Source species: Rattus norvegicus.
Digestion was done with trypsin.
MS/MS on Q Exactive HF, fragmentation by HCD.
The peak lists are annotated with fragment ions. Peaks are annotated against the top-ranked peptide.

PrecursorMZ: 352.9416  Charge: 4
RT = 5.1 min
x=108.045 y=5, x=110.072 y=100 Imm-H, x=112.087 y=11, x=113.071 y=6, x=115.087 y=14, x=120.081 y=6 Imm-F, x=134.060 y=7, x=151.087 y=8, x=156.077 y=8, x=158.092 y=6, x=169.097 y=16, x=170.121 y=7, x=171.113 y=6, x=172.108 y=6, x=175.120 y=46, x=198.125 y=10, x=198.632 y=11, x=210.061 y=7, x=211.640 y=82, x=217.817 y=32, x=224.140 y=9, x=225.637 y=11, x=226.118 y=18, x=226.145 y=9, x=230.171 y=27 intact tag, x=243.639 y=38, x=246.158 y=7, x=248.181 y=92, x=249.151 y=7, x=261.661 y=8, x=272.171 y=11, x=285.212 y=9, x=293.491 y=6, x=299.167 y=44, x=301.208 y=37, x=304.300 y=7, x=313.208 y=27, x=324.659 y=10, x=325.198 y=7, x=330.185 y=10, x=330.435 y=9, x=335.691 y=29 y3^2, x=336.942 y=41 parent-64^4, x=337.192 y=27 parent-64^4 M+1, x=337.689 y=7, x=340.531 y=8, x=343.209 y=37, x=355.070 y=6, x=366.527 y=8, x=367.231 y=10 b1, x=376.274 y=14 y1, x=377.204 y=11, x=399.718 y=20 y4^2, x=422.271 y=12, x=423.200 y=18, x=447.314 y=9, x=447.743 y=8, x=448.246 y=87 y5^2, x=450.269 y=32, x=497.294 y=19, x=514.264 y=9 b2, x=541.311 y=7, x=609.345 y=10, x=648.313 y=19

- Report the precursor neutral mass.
  1407.737 Da [(m/z − 1.00728) × 4].

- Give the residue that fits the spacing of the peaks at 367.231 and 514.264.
  For a gap of 147.033, the match is methionine (M) with oxidation, with residue mass 147.035.

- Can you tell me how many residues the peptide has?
  Length: 7 residues.

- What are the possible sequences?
  [TMT6plex]-HM[Oxidation]PQFM[Oxidation]K[TMT6plex]
Probability correct: 0.90